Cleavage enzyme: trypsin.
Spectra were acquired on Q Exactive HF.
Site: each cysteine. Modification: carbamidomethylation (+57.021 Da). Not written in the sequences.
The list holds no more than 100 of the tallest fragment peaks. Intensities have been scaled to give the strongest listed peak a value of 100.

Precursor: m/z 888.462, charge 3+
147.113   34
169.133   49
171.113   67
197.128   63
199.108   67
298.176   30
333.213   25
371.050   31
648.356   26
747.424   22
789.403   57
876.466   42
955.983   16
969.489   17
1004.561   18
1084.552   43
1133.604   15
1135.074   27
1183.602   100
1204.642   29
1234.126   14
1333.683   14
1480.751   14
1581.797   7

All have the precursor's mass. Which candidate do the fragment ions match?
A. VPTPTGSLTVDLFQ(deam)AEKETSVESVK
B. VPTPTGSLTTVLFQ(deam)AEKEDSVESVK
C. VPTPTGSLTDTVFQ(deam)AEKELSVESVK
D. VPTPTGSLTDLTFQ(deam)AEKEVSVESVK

Choose D, VPTPTGSLTDLTFQ(deam)AEKEVSVESVK. Number of matched b and y ions: 10 for A, 10 for B, 11 for C and 18 for D.

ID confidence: almost certain, 99%
Assigned peaks:
147.113  y1
169.133  a2
171.113  internal PT-CO
197.128  b2
199.108  internal PT
298.176  b3
333.213  y3
648.356  y6
747.424  y7
789.403  y22^3
876.466  y8
955.983  y17^2
969.489  b10
1004.561  y9
1084.552  y20^2
1133.604  y10
1135.074  y21^2
1204.642  y11
1234.126  y23^2
1333.683  y12
1480.751  y13
1581.797  y14